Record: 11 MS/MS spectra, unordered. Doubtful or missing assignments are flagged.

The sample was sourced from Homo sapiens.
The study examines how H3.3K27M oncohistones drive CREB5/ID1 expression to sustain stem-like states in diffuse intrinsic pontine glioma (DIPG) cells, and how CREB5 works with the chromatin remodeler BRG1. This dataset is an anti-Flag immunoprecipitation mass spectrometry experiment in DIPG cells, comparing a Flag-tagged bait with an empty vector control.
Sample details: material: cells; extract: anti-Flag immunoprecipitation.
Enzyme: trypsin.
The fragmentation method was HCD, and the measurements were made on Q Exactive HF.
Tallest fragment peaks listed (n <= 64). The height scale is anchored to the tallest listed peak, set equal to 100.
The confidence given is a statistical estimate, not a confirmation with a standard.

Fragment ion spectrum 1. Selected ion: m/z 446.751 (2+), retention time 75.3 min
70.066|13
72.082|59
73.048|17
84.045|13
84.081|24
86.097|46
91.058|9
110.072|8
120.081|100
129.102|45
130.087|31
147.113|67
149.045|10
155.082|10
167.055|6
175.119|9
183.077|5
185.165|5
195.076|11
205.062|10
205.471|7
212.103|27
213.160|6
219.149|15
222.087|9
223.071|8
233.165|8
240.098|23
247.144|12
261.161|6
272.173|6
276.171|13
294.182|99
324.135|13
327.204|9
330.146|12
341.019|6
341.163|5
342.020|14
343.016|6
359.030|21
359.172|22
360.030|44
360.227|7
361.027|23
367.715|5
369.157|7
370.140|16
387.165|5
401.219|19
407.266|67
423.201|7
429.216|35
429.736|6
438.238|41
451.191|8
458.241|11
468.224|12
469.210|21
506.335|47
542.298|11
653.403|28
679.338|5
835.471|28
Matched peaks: 147.113 [y1], 294.182 [y2], 407.266 [y3], 506.335 [y4], 653.403 [y5], 327.204 [y5^2], 835.471 [y7], 240.098 [b3], 387.165 [b4], 129.102 [y1-H2O], 130.087 [y1-NH3], 276.171 [y2-H2O], 222.087 [b3-H2O], 223.071 [b3-NH3], 369.157 [b4-H2O], 370.140 [b4-NH3], 468.224 [b5-H2O], 469.210 [b5-NH3], 212.103 [a3], 359.172 [a4], 438.238 [prec-NH3^2], 155.082 [Q(-nh3)A-CO internal], 183.077 [Q(-nh3)A internal], 185.165 [VI-CO internal], 213.160 [VI internal], 219.149 [FV-CO internal], 233.165 [IF-CO internal], 247.144 [FV internal], 261.161 [IF internal], 330.146 [Q(-nh3)AF internal], 360.227 [FVI internal], 429.216 [Q(-nh3)AFV internal], 72.082 [immonium V], 84.081 [immonium K-NH3], 86.097 [immonium L/I], 120.081 [immonium F]
Best candidate: GQ(-nh3)AFVIFK, 0.70

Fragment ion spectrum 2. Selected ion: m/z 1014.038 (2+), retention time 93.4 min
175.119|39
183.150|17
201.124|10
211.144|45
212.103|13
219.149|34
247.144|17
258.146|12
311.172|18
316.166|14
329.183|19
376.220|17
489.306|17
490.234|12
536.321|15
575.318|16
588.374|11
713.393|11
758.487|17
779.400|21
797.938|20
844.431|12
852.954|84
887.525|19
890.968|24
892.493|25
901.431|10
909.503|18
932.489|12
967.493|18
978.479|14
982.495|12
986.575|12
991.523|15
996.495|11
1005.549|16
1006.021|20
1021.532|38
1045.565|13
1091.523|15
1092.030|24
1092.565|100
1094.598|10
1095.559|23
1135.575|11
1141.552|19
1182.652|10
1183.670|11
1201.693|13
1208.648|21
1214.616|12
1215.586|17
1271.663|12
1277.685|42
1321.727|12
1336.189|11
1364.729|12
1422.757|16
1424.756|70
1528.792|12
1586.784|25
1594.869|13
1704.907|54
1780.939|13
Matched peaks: 175.119 [y1], 536.321 [y4], 779.400 [y6], 892.493 [y7], 1021.532 [y8], 1092.565 [y9], 1277.685 [y10], 1424.756 [y11], 1594.869 [y13], 797.938 [y13^2], 1780.939 [y15], 890.968 [y15^2], 247.144 [b2], 490.234 [b5], 1135.575 [b10], 219.149 [a2]
Best candidate: FVADGIFK(cam)AELNEFLTR, 0.90
Elemental formula: C94H143N23O27
Backbone bonds with an ion: 11 of 16
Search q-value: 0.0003
Taxon: Homo sapiens

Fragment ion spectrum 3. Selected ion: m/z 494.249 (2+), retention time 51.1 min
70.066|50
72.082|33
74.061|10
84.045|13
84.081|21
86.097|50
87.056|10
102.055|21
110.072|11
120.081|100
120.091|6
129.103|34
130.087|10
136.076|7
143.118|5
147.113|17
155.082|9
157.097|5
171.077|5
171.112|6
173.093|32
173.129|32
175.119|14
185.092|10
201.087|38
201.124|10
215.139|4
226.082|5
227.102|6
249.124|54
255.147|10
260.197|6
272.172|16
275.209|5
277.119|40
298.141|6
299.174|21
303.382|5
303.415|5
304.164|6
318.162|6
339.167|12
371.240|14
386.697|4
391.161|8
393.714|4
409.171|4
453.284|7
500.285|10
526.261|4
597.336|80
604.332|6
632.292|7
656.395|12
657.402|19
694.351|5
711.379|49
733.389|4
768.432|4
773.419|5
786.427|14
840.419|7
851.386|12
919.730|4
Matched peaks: 175.119 [y1], 272.172 [y2], 371.240 [y3], 500.285 [y4], 597.336 [y5], 299.174 [y5^2], 711.379 [y6], 840.419 [y7], 277.119 [b2], 391.161 [b3], 255.147 [y2-NH3], 694.351 [y6-NH3], 249.124 [a2], 227.102 [PE internal], 70.066 [immonium P], 72.082 [immonium V], 84.045 [immonium E-H2O], 87.056 [immonium N], 102.055 [immonium E], 120.081 [immonium F]
Best candidate: FENPEVPR, 0.99
Elemental formula: C44H66N12O14
Backbone bonds with an ion: 7 of 7
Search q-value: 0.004
Taxon: Homo sapiens

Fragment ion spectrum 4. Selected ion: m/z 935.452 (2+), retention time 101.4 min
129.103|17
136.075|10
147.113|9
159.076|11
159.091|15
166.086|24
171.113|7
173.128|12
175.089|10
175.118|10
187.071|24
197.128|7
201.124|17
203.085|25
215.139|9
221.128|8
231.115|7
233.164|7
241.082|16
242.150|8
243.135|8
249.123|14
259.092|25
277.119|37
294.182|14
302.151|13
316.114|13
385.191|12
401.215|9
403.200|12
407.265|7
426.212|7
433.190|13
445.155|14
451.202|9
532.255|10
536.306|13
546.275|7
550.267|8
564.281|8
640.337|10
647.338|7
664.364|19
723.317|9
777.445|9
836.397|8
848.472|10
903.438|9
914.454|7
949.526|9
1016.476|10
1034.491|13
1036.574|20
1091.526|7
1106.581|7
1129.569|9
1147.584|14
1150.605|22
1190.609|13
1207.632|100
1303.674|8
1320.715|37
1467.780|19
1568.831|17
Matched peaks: 166.086 [y1], 723.317 [y6], 836.397 [y7], 171.113 [b2], 1034.491 [b10], 1147.584 [b11], 277.119 [y2-H2O], 426.212 [b4-H2O], 640.337 [b6-H2O], 1016.476 [b10-H2O], 1129.569 [b11-H2O], 159.091 [immonium W]
Best candidate: IGWSLTTSGMLLGEEEF, 0.90
Elemental formula: C84H128N18O28S
Backbone bonds with an ion: 4 of 16
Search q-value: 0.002
Taxon: Homo sapiens

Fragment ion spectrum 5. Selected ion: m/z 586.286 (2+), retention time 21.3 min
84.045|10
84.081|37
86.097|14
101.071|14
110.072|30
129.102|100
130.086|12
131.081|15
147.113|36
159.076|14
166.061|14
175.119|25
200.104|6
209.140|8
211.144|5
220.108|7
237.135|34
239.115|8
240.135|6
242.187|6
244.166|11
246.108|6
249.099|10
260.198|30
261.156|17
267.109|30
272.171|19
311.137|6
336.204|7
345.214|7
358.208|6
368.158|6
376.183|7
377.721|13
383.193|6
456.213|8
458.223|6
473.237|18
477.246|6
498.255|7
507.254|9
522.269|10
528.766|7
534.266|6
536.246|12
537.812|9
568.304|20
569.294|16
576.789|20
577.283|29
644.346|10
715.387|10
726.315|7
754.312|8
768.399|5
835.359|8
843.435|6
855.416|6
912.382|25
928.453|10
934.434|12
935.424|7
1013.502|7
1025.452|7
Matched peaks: 147.113 [y1], 260.198 [y2], 768.399 [y6], 1013.502 [y9], 507.254 [y9^2], 159.076 [b2], 246.108 [b3], 726.315 [b7], 912.382 [b9], 1025.452 [b10], 129.102 [y1-H2O], 130.086 [y1-NH3], 242.187 [y2-H2O], 498.255 [y9-H2O^2], 534.266 [y10-NH3^2], 131.081 [a2], 577.283 [prec-H2O^2], 84.045 [immonium Q-NH3], 84.081 [immonium K-NH3], 86.097 [immonium L/I], 101.071 [immonium Q], 110.072 [immonium H]
Best candidate: SASASH(cam)QADIK, 0.70

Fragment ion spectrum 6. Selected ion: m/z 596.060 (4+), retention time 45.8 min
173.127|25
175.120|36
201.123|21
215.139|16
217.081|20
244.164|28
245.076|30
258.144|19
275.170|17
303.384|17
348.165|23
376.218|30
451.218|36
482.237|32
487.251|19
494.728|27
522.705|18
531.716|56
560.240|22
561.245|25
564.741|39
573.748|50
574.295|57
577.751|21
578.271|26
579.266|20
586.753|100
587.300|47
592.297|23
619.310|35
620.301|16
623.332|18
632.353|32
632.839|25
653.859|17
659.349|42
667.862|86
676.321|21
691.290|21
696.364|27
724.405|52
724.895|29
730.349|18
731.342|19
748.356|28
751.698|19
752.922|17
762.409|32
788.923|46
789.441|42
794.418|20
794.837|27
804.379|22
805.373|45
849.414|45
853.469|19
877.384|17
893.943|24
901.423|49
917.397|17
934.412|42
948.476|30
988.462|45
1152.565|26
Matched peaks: 275.170 [y2], 376.218 [y3], 619.310 [y5], 805.373 [y6], 934.412 [y7], 893.943 [y15^2], 751.698 [y19^3], 482.237 [b4], 632.353 [b11^2], 667.862 [b12^2], 724.405 [b13^2], 788.923 [b14^2], 258.144 [y2-NH3], 487.251 [y4-H2O], 917.397 [y7-NH3], 623.332 [b11-H2O^2], 659.349 [b12-NH3^2]
Best candidate: KSEHLSVRPQTALEE(cam)NETQK, 0.60 / KSEHLSVRPQTALEENE(cam)TQK, 0.10

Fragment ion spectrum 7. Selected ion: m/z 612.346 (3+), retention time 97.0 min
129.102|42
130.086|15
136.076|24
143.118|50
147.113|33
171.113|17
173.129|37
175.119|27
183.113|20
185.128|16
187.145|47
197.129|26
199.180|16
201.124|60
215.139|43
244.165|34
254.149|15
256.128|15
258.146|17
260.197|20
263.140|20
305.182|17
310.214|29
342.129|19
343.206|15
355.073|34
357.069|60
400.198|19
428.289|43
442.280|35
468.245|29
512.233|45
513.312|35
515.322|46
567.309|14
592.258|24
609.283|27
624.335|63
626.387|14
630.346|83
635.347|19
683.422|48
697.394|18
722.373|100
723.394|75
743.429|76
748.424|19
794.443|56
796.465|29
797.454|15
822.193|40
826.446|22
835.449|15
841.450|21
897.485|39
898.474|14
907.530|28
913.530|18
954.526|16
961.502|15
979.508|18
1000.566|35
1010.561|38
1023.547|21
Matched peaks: 147.113 [y1], 260.197 [y2], 428.289 [y4], 515.322 [y5], 630.346 [y6], 743.429 [y7], 913.530 [y9], 1000.566 [y10], 171.113 [b1], 512.233 [b4], 609.283 [b5], 722.373 [b6], 835.449 [b7], 979.508 [b9], 129.102 [y1-H2O], 130.086 [y1-NH3], 961.502 [b9-H2O], 143.118 [a1], 256.128 [SPA internal], 258.146 [LSG internal], 342.129 [PED internal]
Best candidate: (cam)-LPEDPLLSGLLDSPALK, 0.70

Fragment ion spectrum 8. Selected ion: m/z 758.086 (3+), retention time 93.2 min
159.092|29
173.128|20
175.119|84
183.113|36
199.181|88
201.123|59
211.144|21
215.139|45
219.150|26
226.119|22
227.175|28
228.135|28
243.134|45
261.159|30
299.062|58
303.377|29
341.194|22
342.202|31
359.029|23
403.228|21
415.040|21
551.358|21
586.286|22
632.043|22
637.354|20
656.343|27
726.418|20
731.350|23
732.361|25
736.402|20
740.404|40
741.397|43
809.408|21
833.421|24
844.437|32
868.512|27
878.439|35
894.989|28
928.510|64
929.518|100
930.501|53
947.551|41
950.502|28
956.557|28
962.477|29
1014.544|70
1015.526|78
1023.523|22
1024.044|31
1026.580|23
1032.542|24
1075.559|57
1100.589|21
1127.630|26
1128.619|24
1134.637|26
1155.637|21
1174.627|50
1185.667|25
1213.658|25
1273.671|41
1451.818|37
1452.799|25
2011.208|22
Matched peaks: 341.194 [y2], 731.350 [y6], 844.437 [y7], 1014.544 [y9], 1127.630 [y10], 1451.818 [y13], 726.418 [y13^2], 894.989 [y16^2], 1023.523 [y18^2], 227.175 [b2], 1032.542 [b9], 950.502 [y17-H2O^2], 1015.526 [b9-NH3], 1128.619 [b10-NH3], 929.518 [b17-NH3^2], 199.181 [a2], 342.202 [LLD internal]
Best candidate: LLQELSHPNIIGLLDAFGH(cam)K, 0.25 / LLQELSHPNIIGLLD(cam)AFGHK, 0.10

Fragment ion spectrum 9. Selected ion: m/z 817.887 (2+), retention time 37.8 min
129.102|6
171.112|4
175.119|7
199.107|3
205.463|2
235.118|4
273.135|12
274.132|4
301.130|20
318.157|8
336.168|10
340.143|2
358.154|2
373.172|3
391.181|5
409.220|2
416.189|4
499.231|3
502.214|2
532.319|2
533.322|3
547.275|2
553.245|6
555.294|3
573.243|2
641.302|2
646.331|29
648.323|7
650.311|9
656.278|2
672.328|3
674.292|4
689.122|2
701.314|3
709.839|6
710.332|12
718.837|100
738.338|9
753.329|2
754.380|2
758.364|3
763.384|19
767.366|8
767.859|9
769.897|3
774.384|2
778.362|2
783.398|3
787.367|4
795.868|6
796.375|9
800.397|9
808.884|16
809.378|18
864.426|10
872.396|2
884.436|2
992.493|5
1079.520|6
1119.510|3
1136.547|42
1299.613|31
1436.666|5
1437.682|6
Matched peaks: 175.119 [y1], 416.189 [y4], 553.245 [y5], 763.384 [y7], 864.426 [y8], 992.493 [y9], 1079.520 [y10], 1136.547 [y11], 1299.613 [y12], 650.311 [y12^2], 1436.666 [y13], 718.837 [y13^2], 767.366 [y14^2], 199.107 [b2], 336.168 [b3], 499.231 [b4], 872.396 [b8], 648.323 [y6-H2O], 1119.510 [y11-NH3], 641.302 [y12-H2O^2], 709.839 [y13-H2O^2], 710.332 [y13-NH3^2], 758.364 [y14-H2O^2], 318.157 [b3-H2O], 753.329 [b7-H2O], 171.112 [a2], 808.884 [prec-H2O^2], 809.378 [prec-NH3^2], 235.118 [PH internal], 273.135 [HY-CO internal], 301.130 [HY internal], 358.154 [HYG internal], 1437.682 [y13 iso1]
Best candidate: TPHYGSQTPLHD(-h2o)GSR, 0.65 / TPHYGSQTPLHDGS(-h2o)R, 0.20
Taxon: Homo sapiens

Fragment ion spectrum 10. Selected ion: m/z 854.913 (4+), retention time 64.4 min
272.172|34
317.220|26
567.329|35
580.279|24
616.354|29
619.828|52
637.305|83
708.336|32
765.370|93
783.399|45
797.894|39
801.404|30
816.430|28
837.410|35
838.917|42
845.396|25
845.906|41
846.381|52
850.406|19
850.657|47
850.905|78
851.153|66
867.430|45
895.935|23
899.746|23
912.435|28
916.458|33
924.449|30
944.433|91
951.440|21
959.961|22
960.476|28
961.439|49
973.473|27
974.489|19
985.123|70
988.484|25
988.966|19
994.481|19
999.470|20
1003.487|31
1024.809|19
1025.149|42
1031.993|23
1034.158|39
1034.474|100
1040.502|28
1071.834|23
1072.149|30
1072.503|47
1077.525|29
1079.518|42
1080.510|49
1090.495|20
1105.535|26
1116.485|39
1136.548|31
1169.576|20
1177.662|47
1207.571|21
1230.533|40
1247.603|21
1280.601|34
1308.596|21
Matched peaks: 317.220 [y3], 916.458 [y8], 1079.518 [y9], 1207.571 [y10], 567.329 [b5], 783.399 [b7], 619.828 [b11^2], 867.430 [b15^2], 924.449 [b16^2], 988.484 [b17^2], 1031.993 [b18^2], 1105.535 [b19^2], 1169.576 [b20^2], 1308.596 [b22^2], 961.439 [b24^3], 985.123 [b25^3], 1034.158 [b26^3], 1071.834 [b27^3], 801.404 [b14-NH3^2], 850.406 [prec-H2O^4], 850.657 [prec-NH3^4], 850.905 [prec-NH3^4 iso1], 851.153 [prec-NH3^4 iso2]
Best candidate: VVRPDSELGERPPE(cam)DNQSFQYDHEAFLGK, 0.45 / VVRPDSELGERPPED(cam)NQSFQYDHEAFLGK, 0.20

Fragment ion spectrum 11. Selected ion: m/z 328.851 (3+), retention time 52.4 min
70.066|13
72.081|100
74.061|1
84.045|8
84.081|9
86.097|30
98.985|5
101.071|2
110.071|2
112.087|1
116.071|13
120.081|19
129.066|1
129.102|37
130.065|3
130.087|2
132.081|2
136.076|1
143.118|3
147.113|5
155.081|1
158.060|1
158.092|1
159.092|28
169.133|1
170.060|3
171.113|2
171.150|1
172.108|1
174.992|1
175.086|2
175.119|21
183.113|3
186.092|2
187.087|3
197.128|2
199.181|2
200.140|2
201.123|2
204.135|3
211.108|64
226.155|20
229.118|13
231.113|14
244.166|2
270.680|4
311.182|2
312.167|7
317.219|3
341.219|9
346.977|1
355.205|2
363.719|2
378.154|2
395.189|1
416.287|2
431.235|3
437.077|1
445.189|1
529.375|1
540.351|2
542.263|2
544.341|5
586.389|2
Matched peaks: 116.071 [y1], 244.166 [y2], 341.219 [y3], 171.113 [y3^2], 540.351 [y5], 270.680 [y5^2], 363.719 [y6^2], 445.189 [b3], 226.155 [y2-H2O], 355.205 [y6-NH3^2], 84.045 [a1], 231.113 [a2], 70.066 [immonium P], 84.081 [immonium K-NH3], 120.081 [immonium F], 159.092 [immonium W]
Best candidate: (pyro)-EFWAKPKP, 0.40